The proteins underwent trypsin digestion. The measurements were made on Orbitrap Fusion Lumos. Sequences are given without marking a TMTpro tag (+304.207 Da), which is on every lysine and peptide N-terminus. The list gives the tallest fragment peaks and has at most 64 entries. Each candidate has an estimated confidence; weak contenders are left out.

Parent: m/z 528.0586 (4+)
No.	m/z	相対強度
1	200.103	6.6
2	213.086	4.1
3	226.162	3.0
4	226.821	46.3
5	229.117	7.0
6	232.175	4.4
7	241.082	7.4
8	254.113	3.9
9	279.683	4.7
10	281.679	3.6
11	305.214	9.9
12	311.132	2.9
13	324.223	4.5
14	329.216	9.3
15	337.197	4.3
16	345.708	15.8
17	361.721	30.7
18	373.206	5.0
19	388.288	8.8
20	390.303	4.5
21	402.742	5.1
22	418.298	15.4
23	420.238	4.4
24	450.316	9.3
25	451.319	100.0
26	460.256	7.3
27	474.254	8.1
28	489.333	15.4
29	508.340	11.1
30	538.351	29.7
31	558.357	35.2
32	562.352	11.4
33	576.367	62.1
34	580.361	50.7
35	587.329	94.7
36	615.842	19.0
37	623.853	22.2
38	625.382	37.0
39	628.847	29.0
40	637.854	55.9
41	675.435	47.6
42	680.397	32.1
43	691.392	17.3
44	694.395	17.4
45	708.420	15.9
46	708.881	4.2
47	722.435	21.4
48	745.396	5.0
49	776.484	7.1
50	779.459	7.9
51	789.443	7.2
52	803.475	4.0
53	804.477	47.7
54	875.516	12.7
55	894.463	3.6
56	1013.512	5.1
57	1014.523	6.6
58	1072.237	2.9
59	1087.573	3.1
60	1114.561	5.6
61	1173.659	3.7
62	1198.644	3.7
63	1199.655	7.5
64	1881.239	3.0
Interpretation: QAIRVEGDTLPSSK
Estimated probability: 99%
Other candidates: -
Mods: only the fixed ones; Chemical formula: C79[13C]14H159N21[15N]4O29; Precursor error: -1.6 ppm; Backbone bonds with an ion: 6 of 13; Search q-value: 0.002; Measured neutral mass: 2108.205 Da
Peak assignments: y1 at 451.32, y1 2+ at 226.16, y2 at 538.35, y3 at 625.38, y4 at 722.44, y4 2+ at 361.72, b8 at 1173.66, b8 2+ at 587.33, b9 2+ at 637.85, b10 2+ at 694.40, b9-H2O 2+ at 628.85, tag ion at 305.21
Likely co-fragmented peptide: IASVEAQEK, 3+, precursor 528.31. Ions: b2 at 489.33, b3 at 576.37, y2 at 580.36, b4 at 675.44, y3 at 708.42, y4 at 779.46, b5 at 804.48, b6 at 875.52